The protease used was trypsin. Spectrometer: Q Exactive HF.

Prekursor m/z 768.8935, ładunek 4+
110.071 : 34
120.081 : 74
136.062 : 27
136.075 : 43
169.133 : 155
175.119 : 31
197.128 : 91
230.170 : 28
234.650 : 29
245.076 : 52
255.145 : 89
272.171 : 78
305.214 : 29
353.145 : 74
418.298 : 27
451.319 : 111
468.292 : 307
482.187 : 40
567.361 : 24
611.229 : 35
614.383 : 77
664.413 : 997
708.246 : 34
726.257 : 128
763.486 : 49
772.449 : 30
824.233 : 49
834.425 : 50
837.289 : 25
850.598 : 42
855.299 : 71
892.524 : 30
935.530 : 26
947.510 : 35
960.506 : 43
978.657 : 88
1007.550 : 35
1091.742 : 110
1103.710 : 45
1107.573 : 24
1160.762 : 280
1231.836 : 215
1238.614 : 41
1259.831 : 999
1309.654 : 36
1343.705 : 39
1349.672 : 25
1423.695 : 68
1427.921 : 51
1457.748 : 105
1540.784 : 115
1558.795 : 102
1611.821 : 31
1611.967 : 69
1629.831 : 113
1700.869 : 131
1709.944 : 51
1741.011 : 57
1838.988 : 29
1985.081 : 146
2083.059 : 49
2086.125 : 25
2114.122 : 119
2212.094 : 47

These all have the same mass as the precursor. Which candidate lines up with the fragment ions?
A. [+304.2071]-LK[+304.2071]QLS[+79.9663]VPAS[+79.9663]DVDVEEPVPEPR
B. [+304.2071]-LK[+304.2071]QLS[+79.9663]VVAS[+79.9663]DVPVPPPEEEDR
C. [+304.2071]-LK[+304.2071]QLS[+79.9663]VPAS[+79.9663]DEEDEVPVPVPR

Best fit: C

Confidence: 0.99
Assigned peaks: {"1259.831": "b6-98", "664.413": "y6", "468.292": "y4", "1160.762": "b5-98", "169.133": "VP-28 internal", "1091.742": "b4", "197.128": "VP internal", "255.145": "y2-17", "978.657": "b3", "272.171": "y2", "245.076": "DE internal", "1427.921": "b8-98", "1709.944": "b10-98", "2083.059": "b13-98", "763.486": "y7", "2212.094": "b14-98", "850.598": "b2", "1007.550": "y9", "175.119": "y1", "892.524": "y8", "305.214": "tag ion", "234.650": "y4^2", "1838.988": "b11-98", "418.298": "b1", "567.361": "y5"}